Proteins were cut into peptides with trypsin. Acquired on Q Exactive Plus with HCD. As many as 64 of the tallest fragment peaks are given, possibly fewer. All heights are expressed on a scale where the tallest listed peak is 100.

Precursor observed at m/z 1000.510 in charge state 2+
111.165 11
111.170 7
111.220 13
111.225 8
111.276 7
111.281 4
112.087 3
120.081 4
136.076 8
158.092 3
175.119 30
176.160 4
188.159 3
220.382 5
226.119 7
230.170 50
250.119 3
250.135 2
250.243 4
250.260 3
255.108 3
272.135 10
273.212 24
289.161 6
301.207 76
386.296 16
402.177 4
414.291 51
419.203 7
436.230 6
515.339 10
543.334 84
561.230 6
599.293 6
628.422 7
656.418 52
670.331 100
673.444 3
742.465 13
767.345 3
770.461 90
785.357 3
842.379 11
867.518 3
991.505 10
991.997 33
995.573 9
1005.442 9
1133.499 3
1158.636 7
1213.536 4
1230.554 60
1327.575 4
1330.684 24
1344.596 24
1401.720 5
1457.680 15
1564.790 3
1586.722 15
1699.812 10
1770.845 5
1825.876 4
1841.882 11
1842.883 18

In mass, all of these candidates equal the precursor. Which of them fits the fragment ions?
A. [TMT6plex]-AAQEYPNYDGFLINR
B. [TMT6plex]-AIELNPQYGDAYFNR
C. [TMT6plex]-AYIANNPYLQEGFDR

[TMT6plex]-AIELNPQYGDAYFNR, option B.

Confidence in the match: high, 99%
What each peak is:
imm. R-NH3: 112.087
imm. F: 120.081
imm. Y: 136.076
y1-NH3: 158.092
y1: 175.119
internal-PQ: 226.119
cleaved tag: 230.170
y2-NH3: 272.135
a1: 273.212
y2: 289.161
b1: 301.207
a2: 386.296
b2: 414.291
y3-NH3: 419.203
y3: 436.230
a3: 515.339
b3: 543.334
internal-PQYGD: 561.230
y4: 599.293
a4: 628.422
b4: 656.418
y5: 670.331
a5: 742.465
y6-H2O: 767.345
b5: 770.461
y6: 785.357
y7: 842.379
b6: 867.518
p-H2O++: 991.505
p-NH3++: 991.997
b7: 995.573
y8: 1005.442
y9: 1133.499
b8: 1158.636
y10-NH3: 1213.536
y10: 1230.554
y11-NH3: 1327.575
b10: 1330.684
y11: 1344.596
b11: 1401.720
y12: 1457.680
b12: 1564.790
y13: 1586.722
y14: 1699.812